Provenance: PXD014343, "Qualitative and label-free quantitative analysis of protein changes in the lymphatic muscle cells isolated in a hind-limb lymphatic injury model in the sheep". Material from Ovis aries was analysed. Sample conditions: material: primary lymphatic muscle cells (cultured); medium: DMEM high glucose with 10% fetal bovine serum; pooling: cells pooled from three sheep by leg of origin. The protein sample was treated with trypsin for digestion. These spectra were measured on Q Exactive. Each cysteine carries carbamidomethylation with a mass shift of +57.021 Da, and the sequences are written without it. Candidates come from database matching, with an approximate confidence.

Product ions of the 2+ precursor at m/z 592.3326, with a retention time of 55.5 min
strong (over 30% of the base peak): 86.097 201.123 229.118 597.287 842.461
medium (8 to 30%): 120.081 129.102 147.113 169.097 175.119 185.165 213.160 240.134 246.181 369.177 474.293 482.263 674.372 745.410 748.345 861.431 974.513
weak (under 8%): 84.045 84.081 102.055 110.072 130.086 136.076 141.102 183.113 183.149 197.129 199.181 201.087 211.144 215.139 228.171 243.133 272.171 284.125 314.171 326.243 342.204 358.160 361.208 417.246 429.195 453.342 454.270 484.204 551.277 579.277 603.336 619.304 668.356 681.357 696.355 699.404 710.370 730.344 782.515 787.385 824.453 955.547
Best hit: VELPAAELDVK
Confidence in the match: 0.99
Molecular formula: C53H90N12O18; Theoretical neutral mass: 1182.6496 Da; Share of listed intensity explained: 76%; Backbone bonds with an ion: 9 of 10; Taxon: Ovis aries; Order not shown by the fragments: V1-E2
Fragment annotation: y1 (147.113), y2 (246.181), y3 (361.208), y4 (474.293), y5 (603.336), y6 (674.372), y7 (745.410), y8 (842.461), y9 (955.547), b2 (229.118), b3 (342.204), b7 (710.370), y1-H2O (129.102), y1-NH3 (130.086), y2-H2O (228.171), y8-H2O (824.453), a2 (201.123), internal PA-CO (141.102), internal PA (169.097), internal LP-CO (183.149), internal AE (201.087), internal LP (211.144), internal EL-CO (215.139), internal PAA (240.134), internal EL (243.133), internal AEL (314.171), internal ELD (358.160), internal PAAE (369.177), internal AELD (429.195), internal PAAEL (482.263), internal PAAELD (597.287), E-H2O immonium (84.045), K-NH3 immonium (84.081), L/I immonium (86.097), E immonium (102.055)